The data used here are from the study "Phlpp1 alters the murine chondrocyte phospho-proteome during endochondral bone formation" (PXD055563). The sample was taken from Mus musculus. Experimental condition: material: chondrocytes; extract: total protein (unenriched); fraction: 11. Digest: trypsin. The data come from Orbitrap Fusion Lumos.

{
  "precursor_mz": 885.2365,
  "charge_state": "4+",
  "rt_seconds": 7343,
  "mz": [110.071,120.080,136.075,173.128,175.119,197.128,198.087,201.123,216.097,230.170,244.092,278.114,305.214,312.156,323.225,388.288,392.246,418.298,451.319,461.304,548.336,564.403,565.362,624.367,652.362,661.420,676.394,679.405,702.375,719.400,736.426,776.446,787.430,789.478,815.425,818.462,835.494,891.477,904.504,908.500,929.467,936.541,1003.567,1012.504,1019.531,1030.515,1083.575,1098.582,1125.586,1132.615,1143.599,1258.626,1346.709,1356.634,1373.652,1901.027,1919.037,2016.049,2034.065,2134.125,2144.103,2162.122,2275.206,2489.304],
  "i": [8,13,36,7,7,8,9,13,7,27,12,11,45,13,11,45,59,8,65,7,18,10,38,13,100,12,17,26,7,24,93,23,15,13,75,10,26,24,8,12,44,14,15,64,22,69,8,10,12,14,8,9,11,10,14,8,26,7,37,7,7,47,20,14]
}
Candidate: [TMTpro]-SPYYNTIDDLK[TMTpro]DQIVDLTVGNNK[TMTpro]
Probability: 0.99
PTMs: a TMTpro tag on the N-terminus, a TMTpro tag on K11 and a TMTpro tag on K23; Explained intensity: 82%; Species: Homo sapiens; Peptide ends: one end was not made by the enzyme; Order not shown by the fragments: P2-Y3, L10-K11, V15-D16
Fragment ions:
136.075 Y immonium
173.128 TV-CO internal
198.087 NT-H2O internal
201.123 TV internal
216.097 NT internal
244.092 DQ internal
278.114 YN internal
305.214 whole tag
392.246 b1
451.319 y1
461.304 a2
548.336 y2-NH3
565.362 y2
624.367 a3
652.362 b3
661.420 DLK[TMTpro] internal
676.394 K[TMTpro]DQ internal
679.405 y3
719.400 y4-NH3
736.426 y4
776.446 DDLK[TMTpro] internal
787.430 a4
789.478 LK[TMTpro]DQ internal
815.425 b4
818.462 y5-NH3
835.494 y5
908.500 y19^3+
929.467 b5
936.541 y6
1012.504 b6-H2O
1030.515 b6
1125.586 b7-H2O
1143.599 b7
1258.626 b8
1356.634 b9-NH3
1373.652 b9
1901.027 b11-H2O
1919.037 b11
2016.049 b12-H2O
2034.065 b12
2134.125 a13
2144.103 b13-H2O
2162.122 b13
2275.206 b14
2489.304 b16